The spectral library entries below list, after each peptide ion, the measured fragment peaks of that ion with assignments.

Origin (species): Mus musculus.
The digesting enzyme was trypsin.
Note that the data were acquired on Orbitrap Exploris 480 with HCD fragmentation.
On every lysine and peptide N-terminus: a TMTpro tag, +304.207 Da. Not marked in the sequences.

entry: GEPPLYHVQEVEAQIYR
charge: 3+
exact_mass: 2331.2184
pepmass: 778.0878
ions:
  136.077: 0.627  # imm(Y)
  175.120: 0.293  # y1
  197.104: 0.080
  209.141: 0.161  # int. HV-CO
  225.100: 0.072
  226.611: 0.207
  237.136: 0.116  # int. HV
  273.136: 0.085  # int. YH-CO
  294.671: 0.127
  301.131: 0.111  # int. YH
  308.199: 0.065  # int. PPL
  321.158: 0.078  # y2-NH3
  338.184: 0.096  # y2
  343.198: 0.135
  345.227: 0.439
  362.237: 0.071  # b1
  443.268: 0.077
  449.779: 0.092
  454.771: 0.108
  463.288: 0.064  # a2
  463.776: 0.134
  471.263: 0.102  # int. PPLY
  490.299: 0.182
  491.282: 0.837  # b2
  520.319: 0.084
  549.803: 0.230  # b7++
  577.833: 0.111
  588.336: 0.371  # b3
  589.298: 1.000
  599.839: 0.069
  603.384: 0.341
  643.308: 0.071
  647.861: 0.069
  650.366: 0.238  # y5
  658.320: 0.093
  663.868: 0.072
  686.859: 0.071
  702.453: 0.354
  728.389: 0.085
  770.478: 0.218  # a5
  771.476: 0.294
  789.485: 0.547
  798.474: 0.709  # b5
  854.442: 0.131
  878.478: 0.238  # y7
  921.490: 0.092  # y15++
  921.988: 0.270
  933.543: 0.184  # a6
  961.538: 0.704  # b6
  1007.522: 0.256  # y8
  1113.561: 0.181
  1117.571: 0.086  # y9-H2O
  1118.558: 0.172  # y9-NH3
  1135.581: 0.680  # y9
  1136.584: 0.685  # y9 13C
  1228.588: 0.189
  1234.650: 0.500  # y10
  1235.653: 0.623  # y10 13C
  1341.673: 0.092
  1371.709: 0.191  # y11
  1372.713: 0.326
  1534.775: 0.087  # y12
  1535.778: 0.139  # y12 13C
  1745.917: 0.075
Confidence: 99%

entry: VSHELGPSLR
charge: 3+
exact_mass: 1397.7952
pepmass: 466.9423
ions:
  155.082: 0.046  # int. GP
  157.098: 0.023
  158.093: 0.050  # y1-NH3
  163.099: 0.020
  167.082: 0.023
  173.129: 0.021
  175.120: 0.230  # y1
  179.094: 0.042
  197.104: 0.062  # int. SH-CO
  215.140: 0.043
  224.104: 0.035  # int. GPS-H2O
  225.100: 0.069  # int. SH
  225.125: 0.028
  226.613: 0.148
  236.649: 0.039  # y4++
  242.115: 0.068  # int. GPS
  249.100: 0.018  # int. HE-H2O
  267.110: 0.042  # int. HE
  271.178: 0.048  # y2-NH3
  288.205: 0.021  # y2
  291.690: 0.064
  300.193: 0.017
  300.695: 0.429
  305.216: 0.046  # tag ion
  305.687: 0.131  # b3-H2O++
  309.194: 0.028
  314.693: 0.384  # b3++
  327.205: 0.038
  337.189: 0.037
  354.143: 0.045  # int. SHE
  355.200: 0.026  # int. LGPS
  358.210: 0.021  # y3-NH3
  365.217: 0.115
  370.209: 0.029  # b4-H2O++
  375.238: 0.046  # y3
  376.290: 0.084  # a1
  379.214: 0.269  # b4++
  404.285: 0.296  # b1
  421.759: 0.019
  435.757: 0.025  # b5++
  436.744: 0.017
  437.244: 0.018
  440.290: 0.021
  455.265: 0.061  # y4-NH3
  461.307: 0.027
  463.323: 0.028  # a2
  464.268: 0.024  # b6++
  472.291: 0.183  # y4
  473.308: 0.195  # b2-H2O
  490.314: 0.017
  491.318: 1.000  # b2
  511.302: 0.030  # y5-H2O
  512.285: 0.132  # y5-NH3
  529.312: 0.681  # y5
  600.383: 0.047  # a3
  610.367: 0.043  # b3-H2O
  625.370: 0.031  # y6-NH3
  628.378: 0.142  # b3
  642.397: 0.639  # y6
  753.430: 0.089  # y7-H2O
  757.423: 0.022  # b4
  771.441: 0.356  # y7
  908.498: 0.046  # y8
  995.532: 0.091  # y9
Confidence: 99%

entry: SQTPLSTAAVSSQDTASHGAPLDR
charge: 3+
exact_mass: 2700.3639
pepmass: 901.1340
ions:
  175.120: 0.335  # y1
  183.150: 0.131  # int. PL-CO
  211.146: 0.082  # int. PL
  226.612: 0.157
  280.168: 0.105
  302.177: 0.088
  350.704: 0.228
  359.709: 0.210
  363.205: 0.094
  383.206: 0.097  # y7++
  407.247: 0.073
  416.252: 0.310
  433.276: 0.116
  450.763: 0.089
  459.768: 0.067
  492.281: 0.254
  500.286: 0.316  # y4
  520.309: 0.210  # b2
  536.806: 0.287
  571.324: 0.094  # y5
  593.362: 0.077  # a3
  603.347: 0.173  # b3-H2O
  621.357: 1.000  # b3
  628.345: 0.352  # y6
  683.424: 0.090
  765.405: 0.169  # y7
  775.468: 0.082
  785.395: 0.138
  811.484: 0.091
  831.495: 0.302  # b5
  852.437: 0.175  # y8
  869.446: 0.085
  893.003: 0.094
  918.528: 0.109  # b6
  923.475: 0.108  # y9
  953.497: 0.083
  1001.568: 0.078  # b7-H2O
  1019.577: 0.075  # b7
  1024.524: 0.211  # y10
  1027.560: 0.070
  1090.614: 0.108  # b8
  1119.605: 0.116
  1139.551: 0.200  # y11
  1155.619: 0.068
  1161.652: 0.181  # b9
  1260.721: 0.080  # b10
  1267.620: 0.101  # y12
  1268.612: 0.103  # y12 13C
  1268.705: 0.068
  1354.643: 0.200  # y13
  1369.752: 0.138
  1424.662: 0.078  # y14-NH3
  1441.676: 0.404  # y14
  1442.679: 0.441  # y14 13C
  1540.744: 0.121  # y15
  1541.749: 0.146  # y15 13C
  1611.782: 0.100  # y16
  1612.783: 0.119  # y16 13C
  1639.889: 0.100
  1640.885: 0.225
  1641.885: 0.253
  1644.895: 0.220
  1645.898: 0.306
  1646.901: 0.393
Confidence: 99%